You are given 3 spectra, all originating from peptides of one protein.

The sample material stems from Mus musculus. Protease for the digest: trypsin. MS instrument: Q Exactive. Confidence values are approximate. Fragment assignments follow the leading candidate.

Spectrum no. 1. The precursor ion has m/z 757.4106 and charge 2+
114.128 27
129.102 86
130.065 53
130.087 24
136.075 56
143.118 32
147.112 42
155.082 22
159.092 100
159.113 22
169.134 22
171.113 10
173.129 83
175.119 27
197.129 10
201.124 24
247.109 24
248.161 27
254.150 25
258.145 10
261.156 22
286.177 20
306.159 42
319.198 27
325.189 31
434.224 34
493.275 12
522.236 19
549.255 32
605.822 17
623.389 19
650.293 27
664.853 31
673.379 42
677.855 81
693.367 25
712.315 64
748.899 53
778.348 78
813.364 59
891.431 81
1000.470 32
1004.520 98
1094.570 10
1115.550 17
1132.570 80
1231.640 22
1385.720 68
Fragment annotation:
175.119 → y1+
306.159 → y2+
522.236 → y4+
650.293 → y5+
778.348 → y6+
891.431 → y7+
1004.520 → y8+
1132.570 → y9+
1231.640 → y10+
664.853 → y11++
1385.720 → y12+
693.367 → y12++
623.389 → b6+
1115.550 → y9-NH3+
493.275 → b5-NH3+
748.899 → precursor-NH3++
254.150 → internal GPV
325.189 → internal PVQ
Ranking:
  KGPVQLIQQSEMR | 99%

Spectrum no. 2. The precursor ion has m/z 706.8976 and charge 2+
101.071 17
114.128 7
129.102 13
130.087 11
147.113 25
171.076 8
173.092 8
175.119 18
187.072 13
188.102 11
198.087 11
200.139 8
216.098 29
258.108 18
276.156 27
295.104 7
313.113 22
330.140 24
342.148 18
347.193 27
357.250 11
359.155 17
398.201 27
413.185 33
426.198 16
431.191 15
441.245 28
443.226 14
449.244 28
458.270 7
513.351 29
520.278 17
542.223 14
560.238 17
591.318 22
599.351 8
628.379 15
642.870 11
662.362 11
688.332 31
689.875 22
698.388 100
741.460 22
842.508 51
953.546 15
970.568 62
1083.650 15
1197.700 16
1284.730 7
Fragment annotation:
147.113 → y1+
357.250 → y3+
513.351 → y4+
628.379 → y5+
741.460 → y6+
842.508 → y7+
970.568 → y8+
1083.650 → y9+
1197.700 → y10+
599.351 → y10++
1284.730 → y11+
642.870 → y11++
216.098 → b2+
330.140 → b3+
443.226 → b4+
129.102 → y1-H2O+
130.087 → y1-NH3+
953.546 → y8-NH3+
198.087 → b2-H2O+
313.113 → b3-NH3+
426.198 → b4-NH3+
101.071 → a1+
188.102 → a2+
698.388 → precursor-NH3++
Ranking:
  QSNIQTLDRPIK | 99%

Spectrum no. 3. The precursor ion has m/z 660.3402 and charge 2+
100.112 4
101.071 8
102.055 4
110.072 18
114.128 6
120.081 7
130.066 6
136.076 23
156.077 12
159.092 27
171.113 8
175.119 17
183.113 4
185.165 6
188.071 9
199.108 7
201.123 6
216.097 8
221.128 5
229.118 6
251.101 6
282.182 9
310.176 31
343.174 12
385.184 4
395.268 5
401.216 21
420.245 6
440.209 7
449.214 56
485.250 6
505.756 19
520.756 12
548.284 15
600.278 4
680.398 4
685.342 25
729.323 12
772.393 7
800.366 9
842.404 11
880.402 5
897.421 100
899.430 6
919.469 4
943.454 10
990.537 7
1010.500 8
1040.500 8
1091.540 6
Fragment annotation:
175.119 → y1+
401.216 → y3+
548.284 → y4+
685.342 → y5+
343.174 → y5++
800.366 → y6+
897.421 → y7+
449.214 → y7++
1010.500 → y8+
505.756 → y8++
310.176 → b3+
772.393 → b7+
919.469 → b8+
880.402 → y7-NH3+
440.209 → y7-H2O++
183.113 → a2+
282.182 → a3+
101.071 → imm(Q)
102.055 → imm(E)
110.072 → imm(H)
120.081 → imm(F)
Ranking:
  [Gln->pyro-Glu]-QVVLPDHFPER | 99%

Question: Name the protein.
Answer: BTB/POZ domain-containing protein KCTD16 (Kctd16, Q5DTY9).

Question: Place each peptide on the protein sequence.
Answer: QVVLPDHFPER (93-103), QSNIQTLDRPIK (335-346), KGPVQLIQQSEMR (347-359).

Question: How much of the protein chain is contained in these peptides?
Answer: 8% of the sequence (36 out of 427 residues).